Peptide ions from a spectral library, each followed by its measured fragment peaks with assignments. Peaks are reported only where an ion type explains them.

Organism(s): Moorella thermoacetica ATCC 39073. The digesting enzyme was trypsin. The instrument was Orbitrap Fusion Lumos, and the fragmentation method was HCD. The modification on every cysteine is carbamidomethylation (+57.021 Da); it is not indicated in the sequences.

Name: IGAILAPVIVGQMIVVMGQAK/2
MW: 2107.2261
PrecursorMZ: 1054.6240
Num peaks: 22
169.134 16 internal-PV-CO
171.113 18 b2
197.129 34 internal-PV
242.150 76 b3
268.166 20 internal-APV
310.212 40 internal-PVI
327.239 34 a4
355.234 54 b4
381.248 29 internal-LAPV
403.229 17 y4
409.282 14 internal-PVIV
534.273 27 y5
594.361 14 internal-PVIVGQ
633.341 28 y6
732.407 26 y7
845.494 12 y8
976.535 13 y9
1161.613 48 y11
1260.682 31 y12
1373.765 20 y13
1569.886 100 y15
1640.924 22 y16
Probability: 0.99

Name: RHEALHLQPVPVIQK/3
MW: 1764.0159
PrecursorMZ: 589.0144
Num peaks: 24
110.072 36 immonium H
129.102 31 y1-H2O
130.087 19 y1-NH3
147.113 26 y1
169.134 23 internal-PV-CO
197.129 28 internal-PV
242.150 12 internal-LQ
257.163 16 y2-H2O
258.144 29 y2-NH3
275.171 21 y2
372.699 79 b6^2+
388.254 19 y3
429.239 38 b7^2+
493.270 100 b8^2+
541.797 14 b9^2+
584.376 53 y5
591.332 66 b10^2+
607.332 57 b5
689.391 31 b12^2+
744.392 30 b6
780.497 41 y7
857.479 18 b7
985.534 29 b8
1181.643 14 b10
Probability: 0.99

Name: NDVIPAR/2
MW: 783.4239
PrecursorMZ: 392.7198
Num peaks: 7
158.093 15 y1-NH3
175.119 100 y1
230.078 14 b2
326.186 11 y3-NH3
343.209 39 y3
456.294 26 y4
555.363 19 y5
Probability: 0.95

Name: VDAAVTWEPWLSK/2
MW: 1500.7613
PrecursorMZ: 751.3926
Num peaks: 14
215.103 37 b2
234.145 15 y2
258.109 29 internal-DAA
286.140 62 b3
329.184 11 a4
347.230 14 y3
357.177 48 b4
397.223 14 internal-PWL
630.362 100 y5
741.395 18 y6-H2O
759.405 22 y6
945.483 32 y7
1046.530 71 y8
1145.603 26 y9
Probability: 0.90